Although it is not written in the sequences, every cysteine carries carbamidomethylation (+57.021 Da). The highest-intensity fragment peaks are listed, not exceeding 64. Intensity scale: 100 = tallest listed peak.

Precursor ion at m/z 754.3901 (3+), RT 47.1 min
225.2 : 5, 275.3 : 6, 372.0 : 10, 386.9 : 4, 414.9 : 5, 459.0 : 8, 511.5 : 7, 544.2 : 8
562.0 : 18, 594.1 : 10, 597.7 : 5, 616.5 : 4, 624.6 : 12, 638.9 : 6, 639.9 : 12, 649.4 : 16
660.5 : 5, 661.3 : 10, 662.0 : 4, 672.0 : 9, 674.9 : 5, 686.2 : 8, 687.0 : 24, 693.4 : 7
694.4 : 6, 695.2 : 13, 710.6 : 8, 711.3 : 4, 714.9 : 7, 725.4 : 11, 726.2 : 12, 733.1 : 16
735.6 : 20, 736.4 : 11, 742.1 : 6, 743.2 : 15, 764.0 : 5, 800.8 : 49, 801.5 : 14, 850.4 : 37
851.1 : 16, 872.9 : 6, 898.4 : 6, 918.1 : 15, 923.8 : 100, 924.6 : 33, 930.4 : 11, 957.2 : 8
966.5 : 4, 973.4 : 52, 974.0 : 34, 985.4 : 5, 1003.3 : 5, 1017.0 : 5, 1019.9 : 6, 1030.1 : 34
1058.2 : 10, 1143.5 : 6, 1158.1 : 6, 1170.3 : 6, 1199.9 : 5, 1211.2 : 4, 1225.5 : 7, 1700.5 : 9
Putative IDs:
#1 SDIVM[Oxidation]VVLNAEEGIQEQDKK, 90%
PTMs: oxidation on M5
Precursor error: +10.1 ppm
Intensity explained: 46%
From protein: GTPase Der (der, A0A2T5ILJ8)
Location: 259-278
Protein's organism: Trichococcus patagoniensis
Order taken from the database: V7-L8, N9-D18
Ions assigned: y2 275.3; b5-H2O 544.2; b5 or y15-NH3³⁺ 562.0; b11²⁺ or y10-NH3²⁺ 594.1; y16³⁺ 616.5; y17³⁺ 649.4; b6 661.3; y12-H2O²⁺ or y12-NH3²⁺ 686.2; y12²⁺ 695.2; y19³⁺ 725.4; y14²⁺ 800.8; y15²⁺ 850.4; y16²⁺ 923.8; y17²⁺ 973.4; y18²⁺ 1030.1; b19²⁺ 1058.2

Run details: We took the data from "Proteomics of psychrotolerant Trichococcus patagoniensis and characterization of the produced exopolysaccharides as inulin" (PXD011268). Taxonomy: Trichococcus patagoniensis. Sample conditions: strain: DSM 18806T; material: cells; treatment: growth at 0 °C; extract: French press lysate, in-gel tryptic digest; fraction: gel slice c. Enzymatic digestion was performed using trypsin. Tandem mass spectra were obtained on LTQ Orbitrap by means of CID fragmentation. Fragment masses are of low resolution, good to about 0.5 m/z.